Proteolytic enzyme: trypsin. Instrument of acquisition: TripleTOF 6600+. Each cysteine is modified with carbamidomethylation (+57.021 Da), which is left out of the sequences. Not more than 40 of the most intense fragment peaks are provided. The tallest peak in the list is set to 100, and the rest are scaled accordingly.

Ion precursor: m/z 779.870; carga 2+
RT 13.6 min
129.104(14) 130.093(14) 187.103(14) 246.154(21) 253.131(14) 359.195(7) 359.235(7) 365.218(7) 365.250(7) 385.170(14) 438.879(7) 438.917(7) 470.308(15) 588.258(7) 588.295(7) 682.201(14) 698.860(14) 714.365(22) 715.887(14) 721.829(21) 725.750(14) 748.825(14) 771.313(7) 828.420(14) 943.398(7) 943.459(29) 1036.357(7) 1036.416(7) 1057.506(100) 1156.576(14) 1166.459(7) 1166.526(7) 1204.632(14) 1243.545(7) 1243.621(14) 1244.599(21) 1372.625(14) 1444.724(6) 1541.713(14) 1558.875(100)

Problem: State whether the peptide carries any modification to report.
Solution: No, nothing to report.

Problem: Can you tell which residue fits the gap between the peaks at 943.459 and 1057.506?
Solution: Gap of 114.047 observed, consistent with residue mass 114.043 for asparagine (N).

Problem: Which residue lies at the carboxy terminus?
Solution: Arginine, written R.

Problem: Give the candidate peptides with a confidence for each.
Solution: VSESVNDNPEELAR (very high, 99%)

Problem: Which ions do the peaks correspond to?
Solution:
mz,ion
246.154,y(2)
359.235,y(3)
714.365,y(6)
828.420,y(7)
943.459,y(8)
1057.506,y(9)
1156.576,y(10)
1372.625,y(12)
721.829,y(13)-NH3++
385.170,b(4)-H2O

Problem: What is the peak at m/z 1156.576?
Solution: m/z 1156.576, ion y(10), the last 10 residues (VNDNPEELAR), charge 1+.

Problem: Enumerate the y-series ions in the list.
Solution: y2, y3, y6, y7, y8, y9, y10 and y12.

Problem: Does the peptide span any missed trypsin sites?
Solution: Missed sites: 0.